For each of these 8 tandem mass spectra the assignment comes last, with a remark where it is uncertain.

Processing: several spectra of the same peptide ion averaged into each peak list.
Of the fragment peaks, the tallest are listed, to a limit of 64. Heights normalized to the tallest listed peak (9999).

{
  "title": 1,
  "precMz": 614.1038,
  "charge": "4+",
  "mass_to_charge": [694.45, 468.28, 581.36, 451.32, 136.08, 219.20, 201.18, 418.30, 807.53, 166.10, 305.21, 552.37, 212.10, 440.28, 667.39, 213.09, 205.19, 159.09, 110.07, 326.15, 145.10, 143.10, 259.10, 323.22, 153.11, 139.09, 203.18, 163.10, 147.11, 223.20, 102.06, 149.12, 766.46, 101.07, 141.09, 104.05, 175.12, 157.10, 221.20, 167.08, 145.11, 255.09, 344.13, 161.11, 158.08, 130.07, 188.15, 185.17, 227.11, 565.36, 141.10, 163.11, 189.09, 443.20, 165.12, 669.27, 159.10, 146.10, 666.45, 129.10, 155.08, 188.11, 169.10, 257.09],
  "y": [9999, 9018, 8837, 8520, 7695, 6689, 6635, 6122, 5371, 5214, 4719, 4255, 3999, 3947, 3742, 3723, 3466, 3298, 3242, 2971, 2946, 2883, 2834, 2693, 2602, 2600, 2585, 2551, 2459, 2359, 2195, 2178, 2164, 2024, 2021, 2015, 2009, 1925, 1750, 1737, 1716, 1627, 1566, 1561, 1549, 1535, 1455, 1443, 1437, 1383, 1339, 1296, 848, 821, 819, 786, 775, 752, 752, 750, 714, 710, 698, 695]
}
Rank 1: [+304.2054]-YLLLPNN[+0.9840]PNMVIVDTK[+304.2054] (confidence 0.35) or [+304.2054]-YLLLPNNPN[+0.9840]MVIVDTK[+304.2054] (confidence 0.35) or [+304.2054]-YLLLPN[+0.9840]NPNMVIVDTK[+304.2054] (confidence 0.30)
Marked peaks, assuming the first:
694.45,b3
468.28,b1
581.36,b2
451.32,y1
136.08,immonium Y
807.53,b4
305.21,whole tag
552.37,y2
440.28,y5 2+
667.39,y3
766.46,y4
104.05,immonium M
669.27,internal-PNN[+0.9840]PNM
666.45,a3

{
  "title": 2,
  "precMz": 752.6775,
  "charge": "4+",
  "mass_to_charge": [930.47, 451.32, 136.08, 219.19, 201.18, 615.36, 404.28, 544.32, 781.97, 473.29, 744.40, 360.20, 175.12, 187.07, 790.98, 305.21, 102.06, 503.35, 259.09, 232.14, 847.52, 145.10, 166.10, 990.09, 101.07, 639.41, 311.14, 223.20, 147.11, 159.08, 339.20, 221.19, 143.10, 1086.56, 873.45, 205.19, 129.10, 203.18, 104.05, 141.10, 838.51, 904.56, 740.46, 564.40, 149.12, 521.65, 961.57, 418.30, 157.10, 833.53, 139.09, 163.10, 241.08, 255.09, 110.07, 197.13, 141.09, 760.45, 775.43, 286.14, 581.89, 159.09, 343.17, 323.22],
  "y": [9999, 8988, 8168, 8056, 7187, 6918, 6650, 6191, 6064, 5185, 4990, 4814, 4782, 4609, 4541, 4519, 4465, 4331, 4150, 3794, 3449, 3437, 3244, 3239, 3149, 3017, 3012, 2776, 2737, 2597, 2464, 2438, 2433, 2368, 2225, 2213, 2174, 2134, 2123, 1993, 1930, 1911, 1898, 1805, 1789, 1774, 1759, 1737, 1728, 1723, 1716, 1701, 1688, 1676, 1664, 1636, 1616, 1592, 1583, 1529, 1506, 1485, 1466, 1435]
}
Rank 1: [+304.2054]-VVINK[+304.2054]DTTTIIDGVGEEAAIQGR (confidence 0.99)
Mods: an iTRAQ 8-plex tag on the N-terminus and an iTRAQ 8-plex tag on K5
Residues whose order the peaks leave open: I3-K5, I11-D12
Marked peaks:
930.47,y9
615.36,y6
404.28,b1
544.32,y5
781.97,b9-H2O 2+
473.29,y4
744.40,y7
360.20,y3
175.12,y1
187.07,internal-GE
790.98,b9 2+
305.21,whole tag
102.06,immonium E
503.35,b2
259.09,internal-EE
232.14,y2
847.52,b10 2+
990.09,b13 2+
101.07,immonium Q
639.41,b6 2+
159.08,internal-GE-CO
1086.56,y11
873.45,y8
129.10,internal-GV-CO
838.51,b10-H2O 2+
740.46,b8 2+
961.57,b12 2+
157.10,internal-GV
241.08,internal-EE-H2O
286.14,internal-IDG
581.89,b5 2+
343.17,y3-NH3

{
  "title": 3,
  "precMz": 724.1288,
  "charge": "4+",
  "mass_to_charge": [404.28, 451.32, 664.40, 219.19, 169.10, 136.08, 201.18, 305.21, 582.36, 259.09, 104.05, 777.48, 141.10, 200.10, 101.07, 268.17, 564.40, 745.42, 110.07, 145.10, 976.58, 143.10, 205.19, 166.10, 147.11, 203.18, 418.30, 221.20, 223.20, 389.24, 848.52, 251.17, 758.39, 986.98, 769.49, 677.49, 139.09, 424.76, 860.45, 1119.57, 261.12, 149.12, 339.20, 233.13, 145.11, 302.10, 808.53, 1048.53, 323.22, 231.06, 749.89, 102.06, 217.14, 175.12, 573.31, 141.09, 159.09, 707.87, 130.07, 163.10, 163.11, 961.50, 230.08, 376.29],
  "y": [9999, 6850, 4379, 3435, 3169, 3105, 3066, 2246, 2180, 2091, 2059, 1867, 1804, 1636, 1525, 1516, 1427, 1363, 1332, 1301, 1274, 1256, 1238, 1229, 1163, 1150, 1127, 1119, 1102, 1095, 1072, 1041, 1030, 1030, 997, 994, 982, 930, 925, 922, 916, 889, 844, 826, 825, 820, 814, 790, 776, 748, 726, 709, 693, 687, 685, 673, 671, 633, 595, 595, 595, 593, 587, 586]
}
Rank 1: [+304.2054]-VPYIAQVMN[+0.9840]DAPAVASTDYMK[+304.2054] (confidence 0.99)
Mods: an iTRAQ 8-plex tag on the N-terminus, deamidation on N9 and an iTRAQ 8-plex tag on K21
Residues whose order the peaks leave open: P2-Y3, V7-V14
Marked peaks:
404.28,b1
451.32,y1
664.40,b3
136.08,immonium Y
305.21,whole tag
582.36,y2
104.05,immonium M
777.48,b4
101.07,immonium Q
268.17,internal-PAV
745.42,y3
976.58,b6
848.52,b5
860.45,y4
1119.57,y7
339.20,internal-APAV
302.10,internal-N[+0.9840]DA
1048.53,y6
573.31,internal-PYIAQ
961.50,y5
376.29,a1

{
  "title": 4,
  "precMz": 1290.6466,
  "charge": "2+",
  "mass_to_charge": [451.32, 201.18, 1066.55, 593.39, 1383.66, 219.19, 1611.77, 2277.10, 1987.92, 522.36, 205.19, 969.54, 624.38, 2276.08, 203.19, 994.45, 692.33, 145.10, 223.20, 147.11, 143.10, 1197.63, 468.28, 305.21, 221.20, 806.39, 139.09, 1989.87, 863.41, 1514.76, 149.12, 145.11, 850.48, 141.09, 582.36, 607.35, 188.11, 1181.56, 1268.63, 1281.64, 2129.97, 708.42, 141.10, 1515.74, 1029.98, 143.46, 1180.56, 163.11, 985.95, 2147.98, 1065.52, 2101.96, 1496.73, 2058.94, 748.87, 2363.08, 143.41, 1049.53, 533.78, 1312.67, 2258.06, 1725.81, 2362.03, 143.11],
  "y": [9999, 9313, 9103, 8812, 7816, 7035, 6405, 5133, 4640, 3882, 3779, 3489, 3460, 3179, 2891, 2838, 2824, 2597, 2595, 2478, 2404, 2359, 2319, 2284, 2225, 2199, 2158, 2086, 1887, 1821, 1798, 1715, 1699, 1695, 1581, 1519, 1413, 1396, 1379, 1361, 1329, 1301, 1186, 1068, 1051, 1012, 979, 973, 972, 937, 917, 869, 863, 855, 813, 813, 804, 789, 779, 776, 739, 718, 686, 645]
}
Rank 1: [+304.2054]-YRPETDMADLDNFDAAK[+304.2054] (confidence 0.95)
Mods: an iTRAQ 8-plex tag on the N-terminus and an iTRAQ 8-plex tag on K17
Residues whose order the peaks leave open: P3-E4, T5-D6, M7-A8
Marked peaks:
451.32,y1
1066.55,b6
593.39,y3
1383.66,b9
1611.77,b11
1987.92,b14
522.36,y2
969.54,y6
624.38,b2
994.45,b14 2+
692.33,b9 2+
468.28,b1
305.21,whole tag
806.39,b11 2+
863.41,b12 2+
1514.76,y11
850.48,b4
607.35,b2-NH3
1181.56,b7-NH3 isotope
1268.63,b8
1281.64,parent-H2O 2+
2129.97,b16
708.42,y4
1515.74,y11 isotope
1029.98,b15 2+
1180.56,b7-NH3
985.95,b14-NH3 2+
2101.96,a16
1496.73,b10
2058.94,b15
748.87,b10 2+
1049.53,b6-NH3
1312.67,y9
1725.81,b12

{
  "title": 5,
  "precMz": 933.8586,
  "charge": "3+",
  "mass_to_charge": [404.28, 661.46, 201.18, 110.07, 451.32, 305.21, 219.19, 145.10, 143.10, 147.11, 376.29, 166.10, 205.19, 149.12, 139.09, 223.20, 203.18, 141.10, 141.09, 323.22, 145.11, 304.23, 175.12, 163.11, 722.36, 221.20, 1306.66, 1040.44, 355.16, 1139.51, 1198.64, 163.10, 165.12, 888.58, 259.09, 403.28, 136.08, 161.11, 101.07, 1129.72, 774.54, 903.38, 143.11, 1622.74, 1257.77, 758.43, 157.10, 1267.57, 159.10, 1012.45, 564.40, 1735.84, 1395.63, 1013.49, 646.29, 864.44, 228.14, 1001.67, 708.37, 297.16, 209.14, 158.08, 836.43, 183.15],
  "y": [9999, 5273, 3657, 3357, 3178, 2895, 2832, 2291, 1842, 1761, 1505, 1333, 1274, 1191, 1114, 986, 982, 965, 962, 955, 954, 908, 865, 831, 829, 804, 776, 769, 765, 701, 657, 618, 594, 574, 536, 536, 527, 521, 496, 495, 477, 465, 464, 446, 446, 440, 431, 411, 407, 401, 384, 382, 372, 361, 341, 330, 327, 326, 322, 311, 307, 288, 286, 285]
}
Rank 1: [+304.2054]-VPEQYQQEHVQGAINIPLK[+304.2054] (confidence 0.99)
Mods: an iTRAQ 8-plex tag on the N-terminus and an iTRAQ 8-plex tag on K19
Residues whose order the peaks leave open: P2-Q4, Y5-E8
Marked peaks:
404.28,b1
661.46,y3
110.07,immonium H
451.32,y1
305.21,whole tag
376.29,a1
722.36,b9 2+
1306.66,b8
355.16,internal-PEQ
1198.64,y18 2+
888.58,y5
136.08,immonium Y
101.07,immonium Q
1129.72,y8
774.54,y4
1257.77,y9
758.43,b4
564.40,y2
646.29,internal-PEQYQ
864.44,b12 2+
228.14,internal-VQ
1001.67,y6

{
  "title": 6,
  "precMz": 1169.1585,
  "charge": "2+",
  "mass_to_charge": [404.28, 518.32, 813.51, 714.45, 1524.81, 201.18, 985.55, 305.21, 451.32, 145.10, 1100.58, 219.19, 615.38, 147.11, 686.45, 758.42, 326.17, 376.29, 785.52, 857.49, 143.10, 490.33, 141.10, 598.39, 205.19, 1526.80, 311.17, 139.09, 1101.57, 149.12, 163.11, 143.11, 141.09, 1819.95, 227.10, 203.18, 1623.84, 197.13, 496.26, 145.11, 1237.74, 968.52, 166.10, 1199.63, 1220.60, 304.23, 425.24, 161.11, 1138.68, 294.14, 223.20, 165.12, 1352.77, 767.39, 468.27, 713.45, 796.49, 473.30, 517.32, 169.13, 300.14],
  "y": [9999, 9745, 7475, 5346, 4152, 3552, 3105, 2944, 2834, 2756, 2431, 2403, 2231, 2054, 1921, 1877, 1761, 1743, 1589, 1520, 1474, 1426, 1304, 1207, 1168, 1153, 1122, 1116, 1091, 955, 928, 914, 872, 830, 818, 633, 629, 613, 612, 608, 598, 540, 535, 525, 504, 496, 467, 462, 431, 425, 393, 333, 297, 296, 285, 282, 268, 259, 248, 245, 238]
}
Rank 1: [+304.2054]-VNPVVPEVVN[+0.9840]QVC[+57.0215]FK[+304.2054] (confidence 0.99)
Mods: an iTRAQ 8-plex tag on the N-terminus, deamidation on N10, carbamidomethylation on C13 and an iTRAQ 8-plex tag on K15
Residues whose order the peaks leave open: P6-V8
Marked peaks:
404.28,b1
518.32,b2
813.51,b5
714.45,b4
1524.81,y10
985.55,y5
305.21,whole tag
451.32,y1
1100.58,y6
615.38,b3
686.45,a4
758.42,y3
326.17,internal-VPE
376.29,a1
785.52,a5
857.49,y4
490.33,a2
598.39,y2
311.17,internal-NPV
1101.57,y6 isotope
227.10,internal-PE
197.13,internal-PV
1237.74,b9
968.52,y5-NH3
1199.63,y7
425.24,internal-VVPE
1138.68,b8
1352.77,b10
796.49,b5-NH3
169.13,internal-PV-CO

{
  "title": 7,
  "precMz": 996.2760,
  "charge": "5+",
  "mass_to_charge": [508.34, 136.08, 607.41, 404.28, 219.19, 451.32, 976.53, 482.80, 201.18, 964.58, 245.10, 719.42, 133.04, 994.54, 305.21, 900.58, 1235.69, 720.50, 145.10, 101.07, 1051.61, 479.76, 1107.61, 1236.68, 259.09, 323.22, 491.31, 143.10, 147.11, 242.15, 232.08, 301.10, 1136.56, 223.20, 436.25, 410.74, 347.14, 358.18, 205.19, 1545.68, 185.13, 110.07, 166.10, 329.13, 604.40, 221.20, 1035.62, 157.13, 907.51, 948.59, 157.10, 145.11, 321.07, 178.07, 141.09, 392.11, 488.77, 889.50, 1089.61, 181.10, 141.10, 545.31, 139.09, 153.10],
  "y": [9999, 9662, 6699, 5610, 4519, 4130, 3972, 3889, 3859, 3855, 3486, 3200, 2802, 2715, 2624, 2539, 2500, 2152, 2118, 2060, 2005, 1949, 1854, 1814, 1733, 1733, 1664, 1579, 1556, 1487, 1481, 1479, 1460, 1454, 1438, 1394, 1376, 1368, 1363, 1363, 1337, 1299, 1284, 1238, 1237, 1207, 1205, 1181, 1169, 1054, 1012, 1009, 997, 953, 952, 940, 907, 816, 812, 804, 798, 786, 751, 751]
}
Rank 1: [+304.2054]-VSIDTSSLQYENDDLMRPDFNNDDYAIAC[+57.0215]C[+57.0215]VSPM[+15.9949]IVGK[+304.2054] (confidence 0.85) or another sequence or form (confidence 0.15)
Mods: an iTRAQ 8-plex tag on the N-terminus, carbamidomethylation on C29, carbamidomethylation on C30, oxidation on M34 and an iTRAQ 8-plex tag on K38
Residues whose order the peaks leave open: T5-S6, Y10-R17, P18-V31, P33-M34
Marked peaks:
508.34,y2
136.08,immonium Y
607.41,y3
404.28,b1
451.32,y1
976.53,b7-H2O
482.80,y6 2+
964.58,y6
245.10,internal-PM[+15.9949]
719.42,b4
133.04,immonium C(cam)
994.54,b7
305.21,whole tag
900.58,y6-CH4SO
1235.69,b9
720.50,y4
101.07,immonium Q
1051.61,y7
1107.61,b8
1236.68,b9 isotope
491.31,b2
242.15,internal-LQ
232.08,internal-AC[+57.0215]
1136.56,b17 2+
347.14,internal-C[+57.0215]VS
358.18,internal-PM[+15.9949]I
185.13,internal-AI
329.13,internal-C[+57.0215]VS-H2O
604.40,b3
157.13,internal-AI-CO
907.51,b6
157.10,internal-VG
321.07,internal-C[+57.0215]C[+57.0215]
392.11,internal-AC[+57.0215]C[+57.0215]
889.50,b6-H2O
1089.61,b8-H2O

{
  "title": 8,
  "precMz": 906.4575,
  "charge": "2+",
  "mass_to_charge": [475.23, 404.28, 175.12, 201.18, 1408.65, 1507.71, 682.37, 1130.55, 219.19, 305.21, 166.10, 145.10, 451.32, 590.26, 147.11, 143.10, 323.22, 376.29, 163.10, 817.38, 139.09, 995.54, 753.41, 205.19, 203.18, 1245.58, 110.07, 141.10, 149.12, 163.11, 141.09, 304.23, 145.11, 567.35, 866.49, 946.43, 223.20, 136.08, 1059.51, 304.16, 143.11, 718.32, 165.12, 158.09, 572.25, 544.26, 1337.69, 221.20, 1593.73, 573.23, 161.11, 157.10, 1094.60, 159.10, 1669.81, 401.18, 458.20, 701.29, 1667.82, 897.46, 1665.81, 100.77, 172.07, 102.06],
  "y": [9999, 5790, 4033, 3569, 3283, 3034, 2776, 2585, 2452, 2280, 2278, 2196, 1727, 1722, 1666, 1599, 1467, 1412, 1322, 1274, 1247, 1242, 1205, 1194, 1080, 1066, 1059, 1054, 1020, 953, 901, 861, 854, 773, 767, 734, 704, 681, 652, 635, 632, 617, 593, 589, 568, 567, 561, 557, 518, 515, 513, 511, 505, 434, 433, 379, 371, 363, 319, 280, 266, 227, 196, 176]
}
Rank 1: [+304.2054]-VYDALEVQN[+0.9840]GNER (confidence 0.99)
Mods: an iTRAQ 8-plex tag on the N-terminus and deamidation on N9
Residues whose order the peaks leave open: G10-N11
Marked peaks:
475.23,y4
404.28,b1
175.12,y1
1408.65,y12
682.37,b3
1130.55,y10
305.21,whole tag
590.26,y5
376.29,a1
817.38,y7
995.54,b6
753.41,b4
1245.58,y11
567.35,b2
866.49,b5
946.43,y8
136.08,immonium Y
1059.51,y9
304.16,y2
718.32,y6
158.09,y1-NH3
572.25,y5-H2O
1337.69,b9
573.23,y5-NH3
1094.60,b7
401.18,y3-NH3
458.20,y4-NH3
701.29,y6-NH3
897.46,parent-H2O 2+
172.07,internal-GN
102.06,immonium E

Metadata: The sample was prepared from Escherichia coli. Fragmented using HCD.